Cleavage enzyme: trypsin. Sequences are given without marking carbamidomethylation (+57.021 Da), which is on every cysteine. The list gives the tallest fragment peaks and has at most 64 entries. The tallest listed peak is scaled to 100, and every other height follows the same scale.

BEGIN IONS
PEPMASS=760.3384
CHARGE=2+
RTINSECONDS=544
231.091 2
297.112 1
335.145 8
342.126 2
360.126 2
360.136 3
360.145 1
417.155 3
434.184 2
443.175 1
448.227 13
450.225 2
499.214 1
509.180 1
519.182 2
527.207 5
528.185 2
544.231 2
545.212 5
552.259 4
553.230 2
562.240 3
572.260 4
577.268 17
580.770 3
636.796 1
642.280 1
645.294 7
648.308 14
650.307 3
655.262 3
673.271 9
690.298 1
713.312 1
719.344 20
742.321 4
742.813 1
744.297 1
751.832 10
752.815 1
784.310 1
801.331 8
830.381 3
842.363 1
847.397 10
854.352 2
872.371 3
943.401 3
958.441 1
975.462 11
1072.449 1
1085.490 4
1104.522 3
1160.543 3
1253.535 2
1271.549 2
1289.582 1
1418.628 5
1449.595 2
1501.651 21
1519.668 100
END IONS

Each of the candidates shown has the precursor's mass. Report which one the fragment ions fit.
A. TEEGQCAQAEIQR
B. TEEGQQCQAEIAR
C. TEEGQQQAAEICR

Option C, TEEGQQQAAEICR. Tally of matched b and y ions: 10 for A, 12 for B and 21 for C.

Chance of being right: 99%
Peak assignments: 231.091 [b2], 335.145 [y2], 342.126 [b3-H2O], 360.136 [b3], 417.155 [b4], 448.227 [y3], 527.207 [b5-H2O], 528.185 [b5-NH3], 545.212 [b5], 552.259 [y9++], 572.260 [y10-NH3++], 577.268 [y4], 580.770 [y10++], 645.294 [y11++], 648.308 [y5], 655.262 [b6-H2O], 673.271 [b6], 719.344 [y6], 751.832 [prec-NH3++], 784.310 [b7-NH3], 801.331 [b7], 830.381 [y7-NH3], 847.397 [y7], 854.352 [b8-H2O], 872.371 [b8], 943.401 [b9], 958.441 [y8-NH3], 975.462 [y8], 1072.449 [b10], 1085.490 [y9-H2O], 1160.543 [y10], 1271.549 [y11-H2O], 1289.582 [y11], 1418.628 [y12], 1519.668 [prec]